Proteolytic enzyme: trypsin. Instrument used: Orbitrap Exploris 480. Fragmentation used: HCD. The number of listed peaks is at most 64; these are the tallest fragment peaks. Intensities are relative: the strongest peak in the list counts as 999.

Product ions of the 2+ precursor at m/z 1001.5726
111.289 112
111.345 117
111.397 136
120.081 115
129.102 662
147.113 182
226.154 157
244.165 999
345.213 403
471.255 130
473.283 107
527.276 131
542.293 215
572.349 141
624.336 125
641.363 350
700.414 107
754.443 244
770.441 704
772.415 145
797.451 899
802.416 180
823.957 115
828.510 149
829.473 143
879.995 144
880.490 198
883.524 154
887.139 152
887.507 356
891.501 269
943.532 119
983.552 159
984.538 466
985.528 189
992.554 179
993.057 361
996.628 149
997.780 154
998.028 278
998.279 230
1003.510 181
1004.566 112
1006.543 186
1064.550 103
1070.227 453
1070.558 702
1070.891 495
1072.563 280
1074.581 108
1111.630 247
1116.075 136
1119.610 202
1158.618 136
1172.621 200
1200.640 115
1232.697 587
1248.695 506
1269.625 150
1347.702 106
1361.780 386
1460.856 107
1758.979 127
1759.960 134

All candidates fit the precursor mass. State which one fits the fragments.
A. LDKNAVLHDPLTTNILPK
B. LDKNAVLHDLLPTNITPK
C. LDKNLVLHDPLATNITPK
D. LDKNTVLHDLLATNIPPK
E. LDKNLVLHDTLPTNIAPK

Candidate B.

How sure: almost certain, 99%
Identified fragments:
| m/z | ion |
|---|---|
| 147.113 | y1 +K |
| 244.165 | y2 +P |
| 345.213 | y3 +T |
| 572.349 | y5 +NI |
| 770.441 | y7 +PT |
| 883.524 | y8 +L |
| 1111.630 | y10 +DL |
| 1248.695 | y11 +H |
| 1361.780 | y12 +L |
| 1460.856 | y13 +V |
| 887.507 | y16++ +KNA |
| 471.255 | b4 |
| 542.293 | b5 +A |
| 641.363 | b6 +V |
| 754.443 | b7 +L |
| 891.501 | b8 +H |
| 1006.543 | b9 +D |
| 1119.610 | b10 +L |
| 1232.697 | b11 +L |
| 829.473 | b15++ |
| 1758.979 | b16 +T |
| 879.995 | b16++ |
| 129.102 | y1-H2O |
| 226.154 | y2-H2O |
| 624.336 | b6-NH3 |
| 992.554 | parent-H2O++ |
| 993.057 | parent-NH3++ |
| 880.490 | b16++ isotope |